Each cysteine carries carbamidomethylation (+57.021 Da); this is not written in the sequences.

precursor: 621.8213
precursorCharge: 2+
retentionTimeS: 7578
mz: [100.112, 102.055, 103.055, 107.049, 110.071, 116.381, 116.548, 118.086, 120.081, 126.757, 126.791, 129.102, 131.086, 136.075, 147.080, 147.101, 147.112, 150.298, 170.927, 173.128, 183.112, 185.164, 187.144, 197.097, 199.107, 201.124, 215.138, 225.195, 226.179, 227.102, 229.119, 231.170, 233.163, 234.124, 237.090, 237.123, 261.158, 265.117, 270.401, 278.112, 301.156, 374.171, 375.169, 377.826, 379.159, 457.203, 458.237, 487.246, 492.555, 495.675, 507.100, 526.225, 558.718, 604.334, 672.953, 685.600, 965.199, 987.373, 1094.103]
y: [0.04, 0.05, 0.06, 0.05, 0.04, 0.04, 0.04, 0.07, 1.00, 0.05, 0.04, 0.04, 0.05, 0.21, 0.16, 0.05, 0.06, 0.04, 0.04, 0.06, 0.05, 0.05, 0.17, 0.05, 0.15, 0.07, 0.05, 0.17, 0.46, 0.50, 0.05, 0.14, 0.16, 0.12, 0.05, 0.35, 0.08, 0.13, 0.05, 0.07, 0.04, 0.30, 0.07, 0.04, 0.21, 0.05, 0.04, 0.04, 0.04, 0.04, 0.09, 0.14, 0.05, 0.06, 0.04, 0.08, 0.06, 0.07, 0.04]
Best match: TYNFLPEFLV, probability 0.80
Observed mass: 1241.628 Da
Fragment assignments:
m/z 102.055: immonium E
m/z 118.086: y_1
m/z 120.081: immonium F
m/z 136.075: immonium Y
m/z 231.170: y_2
m/z 237.123: a_2
m/z 265.117: b_2
m/z 374.171: internal PEF
m/z 379.159: b_3
m/z 526.225: b_4
m/z 604.334: y_5

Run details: The study's record names Mycobacterium tuberculosis and Homo sapiens. Sample conditions: extract: FASP tryptic digest. Proteins were proteolysed with trypsin. Run on Q Exactive, fragmented with HCD.